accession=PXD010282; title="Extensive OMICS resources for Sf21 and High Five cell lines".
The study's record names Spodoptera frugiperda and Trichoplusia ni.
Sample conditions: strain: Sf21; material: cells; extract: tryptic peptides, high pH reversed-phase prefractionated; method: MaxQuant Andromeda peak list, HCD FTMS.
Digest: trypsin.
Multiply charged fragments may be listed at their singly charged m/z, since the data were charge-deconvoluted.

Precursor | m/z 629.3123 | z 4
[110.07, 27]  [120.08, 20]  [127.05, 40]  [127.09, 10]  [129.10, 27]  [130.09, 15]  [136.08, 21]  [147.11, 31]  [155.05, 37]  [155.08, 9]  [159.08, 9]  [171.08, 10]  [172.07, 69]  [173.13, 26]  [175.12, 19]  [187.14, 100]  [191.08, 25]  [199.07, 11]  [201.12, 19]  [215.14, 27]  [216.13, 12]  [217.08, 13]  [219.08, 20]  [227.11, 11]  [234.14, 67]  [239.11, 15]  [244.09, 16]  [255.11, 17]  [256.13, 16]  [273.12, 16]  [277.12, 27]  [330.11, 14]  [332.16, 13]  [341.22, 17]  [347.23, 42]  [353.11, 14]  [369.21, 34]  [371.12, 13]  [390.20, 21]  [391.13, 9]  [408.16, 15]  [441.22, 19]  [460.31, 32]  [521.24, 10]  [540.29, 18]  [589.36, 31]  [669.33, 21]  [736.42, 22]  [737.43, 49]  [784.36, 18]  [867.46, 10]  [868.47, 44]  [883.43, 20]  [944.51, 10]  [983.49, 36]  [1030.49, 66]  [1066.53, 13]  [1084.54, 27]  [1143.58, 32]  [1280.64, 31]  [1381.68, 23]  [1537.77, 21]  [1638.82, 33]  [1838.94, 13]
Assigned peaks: 110.07 imm. H; 120.08 imm. F; 175.12 y1; 187.14 a2; 215.14 b2; 244.09 int. AGD; 369.21 b4-CH4SO; 391.13 int. M(+15.99)AGD; 441.22 y3; 540.29 y4; 669.33 y5; 784.36 y6; 883.43 y7; 1030.49 y8; 1143.58 y9; 1280.64 y10; 1381.68 y11; 1537.77 y13; 1638.82 y14; 1838.94 y16
Call: TLM(+15.99)AGDASLTGVTHIFVDEVHER
Estimated confidence: secure
Modified residues: oxidation on M3; Elemental formula: C108H172N30O37S; Calculated mass: 2513.2220 Da; Matched intensity: 36%; Bonds covered: 14 of 22; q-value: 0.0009; Order not shown by the fragments: T1-L2, M3-A7, S8-L9, G11-V12, H21-E22